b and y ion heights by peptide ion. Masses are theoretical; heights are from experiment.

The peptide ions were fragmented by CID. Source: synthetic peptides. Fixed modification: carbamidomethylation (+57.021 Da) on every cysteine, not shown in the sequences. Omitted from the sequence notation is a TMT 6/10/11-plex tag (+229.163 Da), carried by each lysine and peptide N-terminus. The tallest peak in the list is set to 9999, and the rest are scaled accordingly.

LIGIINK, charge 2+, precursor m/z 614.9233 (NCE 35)
mz 343.254 intensity 6899 <b1>, mz 358.747 intensity 100 <y4^2>, mz 376.276 intensity 3601 <y1>, mz 387.258 intensity 100 <y5^2>, mz 456.338 intensity 5898 <b2>
mz 490.319 intensity 3798 <y2>, mz 513.360 intensity 4799 <b3>, mz 603.403 intensity 5600 <y3>, mz 626.444 intensity 3899 <b4>, mz 716.487 intensity 1500 <y4>
mz 739.528 intensity 3501 <b5>, mz 773.508 intensity 9999 <y5>, mz 853.571 intensity 1400 <b6>, mz 886.592 intensity 8398 <y6>

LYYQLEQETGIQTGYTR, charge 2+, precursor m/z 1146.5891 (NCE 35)
mz 343.254 intensity 2788 <b1>, mz 439.230 intensity 164 <y3>, mz 496.251 intensity 1147 <y4>, mz 498.759 intensity 164 <y9^2>, mz 506.318 intensity 5244 <b2>
mz 597.299 intensity 1803 <y5>, mz 627.310 intensity 164 <y11^2>, mz 669.381 intensity 4426 <b3>, mz 691.831 intensity 164 <y12^2>, mz 725.358 intensity 3115 <y6>
mz 797.440 intensity 9999 <b4>, mz 838.442 intensity 1476 <y7>, mz 895.463 intensity 4426 <y8>, mz 910.524 intensity 6230 <b5>, mz 996.511 intensity 8686 <y9>
mz 1039.566 intensity 9018 <b6>, mz 1125.553 intensity 5082 <y10>, mz 1167.625 intensity 3278 <b7>, mz 1253.612 intensity 6884 <y11>, mz 1296.667 intensity 5903 <b8>
mz 1382.655 intensity 7050 <y12>, mz 1397.715 intensity 2622 <b9>, mz 1454.736 intensity 2131 <b10>, mz 1495.739 intensity 6557 <y13>, mz 1567.821 intensity 3606 <b11>
mz 1623.797 intensity 2788 <y14>, mz 1695.879 intensity 1639 <b12>, mz 1786.861 intensity 4426 <y15>, mz 1796.927 intensity 655 <b13>, mz 1853.948 intensity 164 <b14>
mz 1949.924 intensity 4589 <y16>

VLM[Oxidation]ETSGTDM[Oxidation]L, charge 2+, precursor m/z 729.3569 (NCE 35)
mz 279.137 intensity 1999 <y2>, mz 329.239 intensity 3200 <b1>, mz 394.164 intensity 2800 <y3>, mz 442.323 intensity 1999 <b2>, mz 495.212 intensity 1600 <y4>
mz 552.233 intensity 3999 <y5>, mz 589.358 intensity 1999 <b3>, mz 639.265 intensity 6401 <y6>, mz 718.401 intensity 1999 <b4>, mz 740.313 intensity 1600 <y7>
mz 819.448 intensity 9999 <b5>, mz 869.356 intensity 1200 <y8>, mz 906.480 intensity 6801 <b6>, mz 963.502 intensity 1600 <b7>, mz 1016.391 intensity 1600 <y9>
mz 1064.550 intensity 6401 <b8>, mz 1129.475 intensity 2400 <y10>, mz 1179.576 intensity 5200 <b9>

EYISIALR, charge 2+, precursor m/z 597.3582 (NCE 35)
mz 175.119 intensity 1111 <y1>, mz 359.213 intensity 3332 <b1>, mz 472.324 intensity 1111 <y4>, mz 522.276 intensity 3332 <b2>, mz 559.356 intensity 3332 <y5>
mz 635.360 intensity 2221 <b3>, mz 672.440 intensity 2221 <y6>, mz 722.392 intensity 4443 <b4>, mz 835.504 intensity 9999 <y7>, mz 906.513 intensity 8886 <b6>
mz 1019.597 intensity 3332 <b7>

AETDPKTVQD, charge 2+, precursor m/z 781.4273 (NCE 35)
mz 301.207 intensity 300 <b1>, mz 430.250 intensity 600 <b2>, mz 531.298 intensity 200 <b3>, mz 550.821 intensity 300 <b6^2>, mz 601.345 intensity 1000 <b7^2>
mz 631.327 intensity 200 <y9^2>, mz 646.325 intensity 9999 <b4>, mz 650.879 intensity 1300 <b8^2>, mz 714.909 intensity 3000 <b9^2>, mz 743.377 intensity 300 <b5>
mz 916.530 intensity 9301 <y6>, mz 1031.557 intensity 200 <y7>, mz 1132.605 intensity 500 <y8>, mz 1261.647 intensity 200 <y9>